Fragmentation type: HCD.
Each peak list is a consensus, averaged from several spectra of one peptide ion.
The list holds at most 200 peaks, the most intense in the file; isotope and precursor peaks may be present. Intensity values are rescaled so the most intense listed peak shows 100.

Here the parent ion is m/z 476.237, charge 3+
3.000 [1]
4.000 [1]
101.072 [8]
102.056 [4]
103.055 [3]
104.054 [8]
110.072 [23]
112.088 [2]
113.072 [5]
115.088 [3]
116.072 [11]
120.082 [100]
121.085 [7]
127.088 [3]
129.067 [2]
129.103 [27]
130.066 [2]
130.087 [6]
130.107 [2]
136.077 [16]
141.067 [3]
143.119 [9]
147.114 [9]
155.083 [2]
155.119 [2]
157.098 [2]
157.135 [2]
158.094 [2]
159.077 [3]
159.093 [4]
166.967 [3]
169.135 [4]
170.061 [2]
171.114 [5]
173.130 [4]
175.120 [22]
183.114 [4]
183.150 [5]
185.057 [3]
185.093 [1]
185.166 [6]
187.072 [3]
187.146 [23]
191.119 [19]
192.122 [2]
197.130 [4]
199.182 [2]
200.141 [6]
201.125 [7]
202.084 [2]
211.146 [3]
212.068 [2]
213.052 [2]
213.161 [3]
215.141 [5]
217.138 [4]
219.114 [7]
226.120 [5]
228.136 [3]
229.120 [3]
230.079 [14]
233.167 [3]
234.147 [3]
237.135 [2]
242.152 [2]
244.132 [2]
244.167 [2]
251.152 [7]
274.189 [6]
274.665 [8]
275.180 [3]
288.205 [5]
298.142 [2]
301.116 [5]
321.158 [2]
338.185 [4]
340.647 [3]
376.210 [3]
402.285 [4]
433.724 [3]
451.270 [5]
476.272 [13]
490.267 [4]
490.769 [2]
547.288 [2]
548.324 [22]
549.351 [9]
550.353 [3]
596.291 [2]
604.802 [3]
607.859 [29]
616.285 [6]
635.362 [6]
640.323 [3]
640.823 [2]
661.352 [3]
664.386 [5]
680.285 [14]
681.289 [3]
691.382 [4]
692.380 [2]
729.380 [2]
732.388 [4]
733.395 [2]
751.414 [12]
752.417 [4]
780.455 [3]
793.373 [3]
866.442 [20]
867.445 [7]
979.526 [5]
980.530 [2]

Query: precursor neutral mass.
1425.689 Da, i.e. (m/z − 1.00728) × 3.

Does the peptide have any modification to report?
The answer is no.

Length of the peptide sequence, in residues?
Residue count: 12.

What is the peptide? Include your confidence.
1. FADNLDSDFKVR: very strong

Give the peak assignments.
immonium R-17 at 112.088 | immonium F at 120.082 | immonium F iso1 at 121.085 | y1-17 at 158.094 | y1 at 175.120 | a2 at 191.119 | a2 iso1 at 192.122 | b2 at 219.114 | y2 at 274.189 | y4^2+ at 275.180 | internal-ADN at 301.116 | y6^2+ at 376.210 | y3 at 402.285 | y7^2+ at 433.724 | y8^2+ at 490.267 | y8^2+ iso1 at 490.769 | y9^2+ at 547.288 | y4 at 549.351 | y4 iso1 at 550.353 | y10-17^2+ at 596.291 | y10^2+ at 604.802 | y11^2+ at 640.323 | y11^2+ iso1 at 640.823 | y5 at 664.386 | y6 at 751.414 | y6 iso1 at 752.417 | y7 at 866.442 | y7 iso1 at 867.445 | y8 at 979.526 | y8 iso1 at 980.530

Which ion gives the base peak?
The ion immonium F gives the peak at m/z 120.082; it corresponds to the immonium ion of phenylalanine.

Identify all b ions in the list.
b2.